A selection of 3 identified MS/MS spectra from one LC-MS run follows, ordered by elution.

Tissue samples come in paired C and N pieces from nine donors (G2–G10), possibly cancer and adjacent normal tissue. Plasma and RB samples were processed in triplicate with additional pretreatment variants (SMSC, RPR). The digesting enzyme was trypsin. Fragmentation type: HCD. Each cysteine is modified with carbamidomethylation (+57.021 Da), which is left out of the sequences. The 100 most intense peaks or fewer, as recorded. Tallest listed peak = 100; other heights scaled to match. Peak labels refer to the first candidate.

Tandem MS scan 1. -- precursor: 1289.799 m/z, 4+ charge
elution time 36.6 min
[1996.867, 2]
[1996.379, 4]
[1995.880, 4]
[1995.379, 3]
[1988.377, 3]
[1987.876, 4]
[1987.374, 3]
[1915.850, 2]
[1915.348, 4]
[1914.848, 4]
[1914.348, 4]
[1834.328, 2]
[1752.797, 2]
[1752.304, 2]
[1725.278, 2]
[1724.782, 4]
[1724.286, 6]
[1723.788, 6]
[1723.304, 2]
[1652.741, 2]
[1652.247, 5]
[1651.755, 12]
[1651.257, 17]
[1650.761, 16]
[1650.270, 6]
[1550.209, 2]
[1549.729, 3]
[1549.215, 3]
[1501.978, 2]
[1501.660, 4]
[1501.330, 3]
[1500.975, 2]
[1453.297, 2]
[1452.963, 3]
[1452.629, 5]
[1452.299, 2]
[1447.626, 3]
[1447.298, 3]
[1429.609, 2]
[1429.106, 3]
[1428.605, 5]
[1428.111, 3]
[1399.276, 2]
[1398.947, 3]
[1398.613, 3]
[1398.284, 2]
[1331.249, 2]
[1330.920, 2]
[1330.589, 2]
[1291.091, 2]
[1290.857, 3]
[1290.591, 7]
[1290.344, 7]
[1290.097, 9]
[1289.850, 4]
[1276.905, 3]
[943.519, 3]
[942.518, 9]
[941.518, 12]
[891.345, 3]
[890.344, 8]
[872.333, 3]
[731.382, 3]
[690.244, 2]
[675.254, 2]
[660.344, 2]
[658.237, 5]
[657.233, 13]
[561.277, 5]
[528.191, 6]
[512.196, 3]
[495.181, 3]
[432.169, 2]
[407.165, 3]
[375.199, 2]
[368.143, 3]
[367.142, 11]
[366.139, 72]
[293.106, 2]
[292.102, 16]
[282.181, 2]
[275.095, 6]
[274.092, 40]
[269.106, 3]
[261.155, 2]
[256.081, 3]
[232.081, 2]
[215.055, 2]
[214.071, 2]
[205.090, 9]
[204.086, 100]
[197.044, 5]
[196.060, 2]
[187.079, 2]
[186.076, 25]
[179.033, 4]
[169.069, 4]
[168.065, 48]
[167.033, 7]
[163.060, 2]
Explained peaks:
204.086: oxonium HexNAc
366.139: oxonium HexHexNAc
168.065: oxonium HexNAc-2H2O
274.092: oxonium NeuAc-H2O
186.076: oxonium HexNAc-H2O
1651.257: Y1++ M+2
1650.761: Y1++ M+1
292.102: oxonium NeuAc
657.233: oxonium HexHexNAcNeuAc
1651.755: Y1++ M+3
941.518: y9
367.142: oxonium HexHexNAc M+1
205.090: oxonium HexNAc M+1
942.518: y9 M+1
890.344: b7
1650.270: Y1++
275.095: oxonium NeuAc-H2O M+1
528.191: oxonium Hex2HexNAc
658.237: oxonium HexHexNAcNeuAc M+1
561.277: y5
169.069: oxonium HexNAc-2H2O M+1
891.345: b7 M+1
512.196: oxonium HexHexNAcFuc
943.519: y9 M+2
269.106: b2
872.333: b7-H2O
368.143: oxonium HexHexNAc M+2
731.382: y7
375.199: y4
187.079: oxonium HexNAc-H2O M+1
293.106: oxonium NeuAc M+1
660.344: y6
282.181: PIA internal
432.169: b3
261.155: y3
675.254: b5
Possible sequences:
1. MHYDQSQPPYYN(+2059.73)VTAM(+15.99)NVPIAVWNGGK [0.90]

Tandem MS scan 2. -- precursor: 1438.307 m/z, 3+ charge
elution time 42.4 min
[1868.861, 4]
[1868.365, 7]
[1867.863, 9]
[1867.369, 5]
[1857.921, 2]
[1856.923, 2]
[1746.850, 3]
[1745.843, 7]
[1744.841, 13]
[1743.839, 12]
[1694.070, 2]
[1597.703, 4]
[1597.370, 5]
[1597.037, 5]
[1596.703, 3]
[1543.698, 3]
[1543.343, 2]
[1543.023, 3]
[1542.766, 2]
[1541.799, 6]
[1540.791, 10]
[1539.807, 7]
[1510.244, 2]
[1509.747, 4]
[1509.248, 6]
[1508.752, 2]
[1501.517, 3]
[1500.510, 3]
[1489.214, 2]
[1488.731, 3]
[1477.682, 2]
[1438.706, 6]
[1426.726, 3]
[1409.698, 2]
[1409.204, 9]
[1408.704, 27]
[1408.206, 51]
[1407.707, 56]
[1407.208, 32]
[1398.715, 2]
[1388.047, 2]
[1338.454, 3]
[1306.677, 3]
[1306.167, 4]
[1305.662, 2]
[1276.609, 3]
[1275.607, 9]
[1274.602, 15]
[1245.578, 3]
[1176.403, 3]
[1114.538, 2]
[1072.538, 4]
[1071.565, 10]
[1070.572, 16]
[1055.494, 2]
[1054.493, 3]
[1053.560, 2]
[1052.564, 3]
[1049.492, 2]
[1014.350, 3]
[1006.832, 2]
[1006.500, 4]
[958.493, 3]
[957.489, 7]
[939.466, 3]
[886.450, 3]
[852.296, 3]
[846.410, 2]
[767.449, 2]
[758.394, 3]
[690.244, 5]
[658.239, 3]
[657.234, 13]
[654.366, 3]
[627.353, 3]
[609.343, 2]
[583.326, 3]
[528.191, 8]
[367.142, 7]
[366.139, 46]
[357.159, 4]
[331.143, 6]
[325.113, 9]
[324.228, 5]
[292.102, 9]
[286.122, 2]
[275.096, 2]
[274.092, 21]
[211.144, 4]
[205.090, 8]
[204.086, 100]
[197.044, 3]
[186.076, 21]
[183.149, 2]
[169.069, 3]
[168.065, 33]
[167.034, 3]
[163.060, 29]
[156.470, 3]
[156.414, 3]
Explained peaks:
204.086: oxonium HexNAc
1407.707: Y1++ M+1
1408.206: Y1++ M+2
366.139: oxonium HexHexNAc
168.065: oxonium HexNAc-2H2O
1407.208: Y1++
1408.704: Y1++ M+3
186.076: oxonium HexNAc-H2O
1070.572: b10
528.191: oxonium Hex2HexNAc
205.090: oxonium HexNAc M+1
957.489: b9
367.142: oxonium HexHexNAc M+1
1539.807: b15
1509.248: Y2++ M+1
331.143: MQA internal
324.228: PLL internal
1509.747: Y2++ M+2
1306.167: Y0++ M+1
357.159: PMQ internal
211.144: PL internal
1054.493: y10-NH3
654.366: PLLMQA internal
627.353: b6
886.450: b8
583.326: PLLMQ internal
169.069: oxonium HexNAc-2H2O M+1
958.493: b9 M+1
1306.677: Y0++ M+2
1052.564: b10-H2O
758.394: b7
1426.726: b14
1055.494: y10-NH3 M+1
846.410: y8
609.343: b6-H2O
1053.560: b10-H2O M+1
1508.752: Y2++
286.122: b3-H2O
183.149: PL-CO internal
1510.244: Y2++ M+3
1305.662: Y0++
Possible sequences:
1. MATPLLMQALPMGALPQGPMQNATK with an N-glycan of about 1703 Da, composition not settled [0.90]

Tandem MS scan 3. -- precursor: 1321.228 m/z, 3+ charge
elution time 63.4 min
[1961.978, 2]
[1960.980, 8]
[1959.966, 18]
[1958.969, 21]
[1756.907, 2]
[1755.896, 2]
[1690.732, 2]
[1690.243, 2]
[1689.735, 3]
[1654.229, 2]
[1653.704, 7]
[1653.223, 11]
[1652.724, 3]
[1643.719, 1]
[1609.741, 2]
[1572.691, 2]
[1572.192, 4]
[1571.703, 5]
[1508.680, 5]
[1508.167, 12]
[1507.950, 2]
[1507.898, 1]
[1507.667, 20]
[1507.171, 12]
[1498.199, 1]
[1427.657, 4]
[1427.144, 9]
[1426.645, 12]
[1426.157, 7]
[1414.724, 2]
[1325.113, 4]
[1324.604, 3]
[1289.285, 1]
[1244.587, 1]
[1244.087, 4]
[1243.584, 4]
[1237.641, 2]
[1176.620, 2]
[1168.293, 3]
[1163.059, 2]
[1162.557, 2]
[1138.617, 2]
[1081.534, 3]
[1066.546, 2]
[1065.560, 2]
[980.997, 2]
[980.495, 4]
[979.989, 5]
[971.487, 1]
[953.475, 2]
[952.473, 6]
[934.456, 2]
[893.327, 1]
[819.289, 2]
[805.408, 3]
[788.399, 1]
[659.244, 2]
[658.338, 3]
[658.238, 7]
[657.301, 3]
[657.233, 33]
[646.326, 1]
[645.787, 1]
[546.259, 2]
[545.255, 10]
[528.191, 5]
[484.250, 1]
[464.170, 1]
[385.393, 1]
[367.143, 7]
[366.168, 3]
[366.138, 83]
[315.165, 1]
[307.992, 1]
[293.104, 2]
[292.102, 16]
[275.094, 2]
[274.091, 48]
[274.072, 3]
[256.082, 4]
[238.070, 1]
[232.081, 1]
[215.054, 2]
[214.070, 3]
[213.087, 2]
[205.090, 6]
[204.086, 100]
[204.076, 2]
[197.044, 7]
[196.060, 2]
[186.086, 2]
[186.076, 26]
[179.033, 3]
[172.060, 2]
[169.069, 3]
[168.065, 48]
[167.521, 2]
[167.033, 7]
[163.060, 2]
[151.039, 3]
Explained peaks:
204.086: oxonium HexNAc
366.138: oxonium HexHexNAc
168.065: oxonium HexNAc-2H2O
274.091: oxonium NeuAc-H2O
657.233: oxonium HexHexNAcNeuAc
186.076: oxonium HexNAc-H2O
1958.969: Y1
1959.966: Y1 M+1
292.102: oxonium NeuAc
545.255: y5
1960.980: Y1 M+2
367.143: oxonium HexHexNAc M+1
658.238: oxonium HexHexNAcNeuAc M+1
952.473: y8
205.090: oxonium HexNAc M+1
528.191: oxonium Hex2HexNAc
979.989: Y1++
1325.113: Y5++ M+1
980.495: Y1++ M+1
1243.584: Y4++
1244.087: Y4++ M+1
169.069: oxonium HexNAc-2H2O M+1
1324.604: Y5++
805.408: y7
658.338: y6
1081.534: b10-NH3
275.094: oxonium NeuAc-H2O M+1
1756.907: Y0 M+1
546.259: y5 M+1
1162.557: Y3++
953.475: y8 M+1
1755.896: Y0
186.086: NA internal
1065.560: y9
293.104: oxonium NeuAc M+1
934.456: b9-NH3
1237.641: y11
1961.978: Y1 M+3
1163.059: Y3++ M+1
980.997: Y1++ M+2
213.087: PD internal
659.244: oxonium HexHexNAcNeuAc M+2
1244.587: Y4++ M+2
315.165: y3-H2O
788.399: y15-NH3++
646.326: y12-NH3++
Possible sequences:
1. YLGN(+2204.77)ATAIFFLPDEGK at M+1 [0.90]